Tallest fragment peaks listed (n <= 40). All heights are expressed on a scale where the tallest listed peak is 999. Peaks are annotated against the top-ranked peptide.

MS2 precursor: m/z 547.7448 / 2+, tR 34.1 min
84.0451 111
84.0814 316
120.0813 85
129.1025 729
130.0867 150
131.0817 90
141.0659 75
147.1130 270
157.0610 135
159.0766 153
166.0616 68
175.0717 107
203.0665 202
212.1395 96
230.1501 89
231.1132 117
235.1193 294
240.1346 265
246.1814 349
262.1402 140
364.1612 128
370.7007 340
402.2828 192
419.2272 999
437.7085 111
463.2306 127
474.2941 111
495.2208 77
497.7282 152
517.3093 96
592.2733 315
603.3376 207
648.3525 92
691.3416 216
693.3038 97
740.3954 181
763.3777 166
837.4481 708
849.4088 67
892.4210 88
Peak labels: 84.0451 -> E-H2O immonium, 84.0814 -> K-NH3 immonium, 129.1025 -> y1-H2O, 130.0867 -> y1-NH3, 147.1130 -> y1, 175.0717 -> a2, 203.0665 -> b2, 402.2828 -> y3, 437.7085 -> y7-H2O 2+, 495.2208 -> y8-H2O 2+, 517.3093 -> y4, 648.3525 -> y5, 763.3777 -> y6, 892.4210 -> y7
Ranking: {"SDEDMDVRK": "very high"}
Modifications: none
Matched intensity: 33%
Bonds covered: 6 of 8
Taxon: Segatella baroniae
Order not shown by the fragments: S1-D2, V7-R8

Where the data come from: Species: Segatella baroniae B14. Sample details: strain: B14; material: cells; medium: M2-B. Enzyme used for proteolysis: trypsin. Fragmentation was carried out by HCD, with Q Exactive HF as the instrument.